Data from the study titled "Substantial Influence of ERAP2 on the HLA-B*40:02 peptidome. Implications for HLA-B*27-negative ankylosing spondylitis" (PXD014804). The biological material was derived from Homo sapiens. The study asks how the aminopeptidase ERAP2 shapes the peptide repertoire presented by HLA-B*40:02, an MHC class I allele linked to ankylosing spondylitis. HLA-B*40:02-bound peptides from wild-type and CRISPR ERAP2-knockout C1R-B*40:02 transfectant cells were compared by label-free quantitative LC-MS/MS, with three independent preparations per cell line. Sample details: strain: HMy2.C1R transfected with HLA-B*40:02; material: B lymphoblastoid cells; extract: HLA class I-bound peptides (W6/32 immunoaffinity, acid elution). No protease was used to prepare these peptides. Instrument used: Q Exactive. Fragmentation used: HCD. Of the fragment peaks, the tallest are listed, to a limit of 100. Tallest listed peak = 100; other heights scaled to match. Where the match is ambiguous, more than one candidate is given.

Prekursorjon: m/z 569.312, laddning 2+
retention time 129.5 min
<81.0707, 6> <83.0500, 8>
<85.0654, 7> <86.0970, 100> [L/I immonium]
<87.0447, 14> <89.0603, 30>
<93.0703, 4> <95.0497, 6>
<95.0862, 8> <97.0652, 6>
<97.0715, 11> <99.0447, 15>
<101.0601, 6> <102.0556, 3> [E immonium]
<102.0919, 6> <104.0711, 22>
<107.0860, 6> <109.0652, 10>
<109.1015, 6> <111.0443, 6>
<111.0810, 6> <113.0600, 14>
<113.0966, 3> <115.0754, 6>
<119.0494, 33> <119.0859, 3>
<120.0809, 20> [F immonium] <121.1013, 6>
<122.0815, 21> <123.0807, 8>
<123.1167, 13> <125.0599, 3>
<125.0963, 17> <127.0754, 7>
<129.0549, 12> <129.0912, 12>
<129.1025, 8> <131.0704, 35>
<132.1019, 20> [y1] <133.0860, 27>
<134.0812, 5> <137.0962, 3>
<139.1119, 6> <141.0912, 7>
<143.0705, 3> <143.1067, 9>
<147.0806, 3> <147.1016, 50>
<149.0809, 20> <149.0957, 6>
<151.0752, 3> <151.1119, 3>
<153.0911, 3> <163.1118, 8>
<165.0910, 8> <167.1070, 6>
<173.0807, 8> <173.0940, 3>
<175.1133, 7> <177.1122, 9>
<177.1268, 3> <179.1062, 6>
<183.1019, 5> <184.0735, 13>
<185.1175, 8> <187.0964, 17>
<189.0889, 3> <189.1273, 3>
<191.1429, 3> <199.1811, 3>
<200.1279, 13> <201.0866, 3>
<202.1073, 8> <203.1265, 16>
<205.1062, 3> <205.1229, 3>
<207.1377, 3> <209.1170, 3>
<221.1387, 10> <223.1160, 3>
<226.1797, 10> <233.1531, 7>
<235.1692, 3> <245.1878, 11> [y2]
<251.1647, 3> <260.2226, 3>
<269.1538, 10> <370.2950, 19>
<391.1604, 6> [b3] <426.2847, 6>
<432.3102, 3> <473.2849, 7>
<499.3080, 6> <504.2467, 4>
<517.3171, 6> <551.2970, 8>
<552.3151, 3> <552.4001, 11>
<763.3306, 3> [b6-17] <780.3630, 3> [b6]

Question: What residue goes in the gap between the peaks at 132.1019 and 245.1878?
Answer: Subtraction gives 113.0859, which matches the residue mass of leucine or isoleucine (L/I) (113.0841).

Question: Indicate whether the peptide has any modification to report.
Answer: No modifications to list.

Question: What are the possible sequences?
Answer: {"FENEFLLLL": "high, 85%"}

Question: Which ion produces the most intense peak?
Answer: m/z 86.0970 is assigned as L/I immonium, that is, the immonium ion of leucine or isoleucine.

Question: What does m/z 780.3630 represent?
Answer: The ion observed at m/z 780.3630 is b6. It represents the first 6 residues (FENEFL), charge 1+.